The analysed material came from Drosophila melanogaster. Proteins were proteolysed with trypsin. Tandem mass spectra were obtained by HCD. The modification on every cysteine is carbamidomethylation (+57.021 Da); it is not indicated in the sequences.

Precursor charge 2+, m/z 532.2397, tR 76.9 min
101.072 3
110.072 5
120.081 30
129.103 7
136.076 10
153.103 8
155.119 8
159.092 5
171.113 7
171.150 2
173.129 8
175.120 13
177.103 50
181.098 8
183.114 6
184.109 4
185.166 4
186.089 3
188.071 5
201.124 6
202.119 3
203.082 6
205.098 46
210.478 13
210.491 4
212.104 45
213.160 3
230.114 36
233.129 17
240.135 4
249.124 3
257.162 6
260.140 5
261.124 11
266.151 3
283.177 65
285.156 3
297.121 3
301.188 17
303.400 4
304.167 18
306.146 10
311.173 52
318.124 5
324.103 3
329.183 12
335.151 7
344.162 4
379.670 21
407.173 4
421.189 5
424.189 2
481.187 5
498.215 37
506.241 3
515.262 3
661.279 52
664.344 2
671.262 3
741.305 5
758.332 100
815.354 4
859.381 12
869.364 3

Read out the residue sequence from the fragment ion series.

For the precursor at m/z 532.2397 in charge state 2+, the neutral mass is 1062.465 Da.

y ions in order from the C-terminus, measured from water plus a proton (19.018):
y1 175.120: +156.102 = R
y2 335.151: +160.031 = C(+57.02)
y3 498.215: +163.064 = Y
y4 661.279: +163.064 = Y
y5 758.332: +97.053 = P
y6 859.381: +101.049 = T
From the last y ion up to MH+: 204.09 = possibly F + G

b ladder, starting at 1.007 for a proton, read from the N-terminus:
b2 205.098: +204.091 = possibly F + G
b3 306.146: +101.048 = T

Partial sequence: <204.091>TPYYCR.

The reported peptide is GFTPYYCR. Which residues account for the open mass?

GF weighs 204.090, for the gap of 204.091.
Peptide mass: 1062.459 Da (calculated).

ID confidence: 99%
Ions assigned: y5 (758.332); y4 (661.279); a2 (177.103); b2 (205.098); y3 (498.215); F immonium (120.081); y5^2+ (379.670); int. PY-CO (233.129); y1 (175.120); y6 (859.381); int. PY (261.124); Y immonium (136.076); b3 (306.146); y2 (335.151); y5-NH3 (741.305); y6-H2O^2+ (421.189); y3-NH3 (481.187); y2-NH3 (318.124); int. FT (249.124); int. YC (324.103); int. PYY (424.189)